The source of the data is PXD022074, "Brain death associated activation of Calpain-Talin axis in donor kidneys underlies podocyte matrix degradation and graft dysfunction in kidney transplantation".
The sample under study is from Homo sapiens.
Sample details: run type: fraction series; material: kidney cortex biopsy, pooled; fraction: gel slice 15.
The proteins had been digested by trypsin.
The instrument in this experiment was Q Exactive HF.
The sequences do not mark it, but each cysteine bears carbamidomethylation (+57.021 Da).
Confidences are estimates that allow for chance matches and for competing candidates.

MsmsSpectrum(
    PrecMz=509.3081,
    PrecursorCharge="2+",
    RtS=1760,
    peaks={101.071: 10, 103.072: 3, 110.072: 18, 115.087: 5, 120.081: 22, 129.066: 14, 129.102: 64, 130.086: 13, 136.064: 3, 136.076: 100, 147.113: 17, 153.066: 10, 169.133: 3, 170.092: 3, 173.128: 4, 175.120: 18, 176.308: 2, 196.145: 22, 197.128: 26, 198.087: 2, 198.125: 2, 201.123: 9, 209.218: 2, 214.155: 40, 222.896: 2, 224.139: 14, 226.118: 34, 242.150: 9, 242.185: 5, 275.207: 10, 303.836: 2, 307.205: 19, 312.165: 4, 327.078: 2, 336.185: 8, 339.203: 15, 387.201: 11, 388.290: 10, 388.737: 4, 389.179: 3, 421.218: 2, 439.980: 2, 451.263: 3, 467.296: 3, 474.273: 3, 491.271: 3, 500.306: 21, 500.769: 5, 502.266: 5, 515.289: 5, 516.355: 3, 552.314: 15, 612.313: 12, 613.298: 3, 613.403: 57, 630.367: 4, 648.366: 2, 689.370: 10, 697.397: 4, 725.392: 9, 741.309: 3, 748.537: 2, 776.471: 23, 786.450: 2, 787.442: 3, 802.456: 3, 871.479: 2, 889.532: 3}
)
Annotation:
y1: 147.113
y2: 275.207
y3: 388.290
y4: 516.355
y5: 613.403
y5++: 307.205
y6: 776.471
y6++: 388.737
b2: 242.150
b4: 502.266
y1-H2O: 129.102
y1-NH3: 130.086
b2-H2O: 224.139
b3-H2O: 387.201
b5-H2O: 612.313
b5-NH3: 613.298
b6-H2O: 725.392
a1: 101.071
a2: 214.155
a4: 474.273
p-H2O++: 500.306
int. PQ-CO: 198.125
int. PQ: 226.118
int. LK: 242.185
int. PQL: 339.203
int. YPQ: 389.179
int. PQLK: 467.296
Imm-Y: 136.076
Best hit: QIYPQLKK, confident
Modifications: none; Chemical formula: C48H80N12O12; Theoretical neutral mass: 1016.6019 Da; Precursor error: -0.2 ppm; Bond coverage: 6 of 7; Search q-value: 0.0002; From protein: 3-hydroxyisobutyryl-CoA hydrolase, mitochondrial (HIBCH, Q6NVY1); Protein positions: 67-74; Neutral mass: 1016.602 Da; Residues the ladder does not order: Q1-I2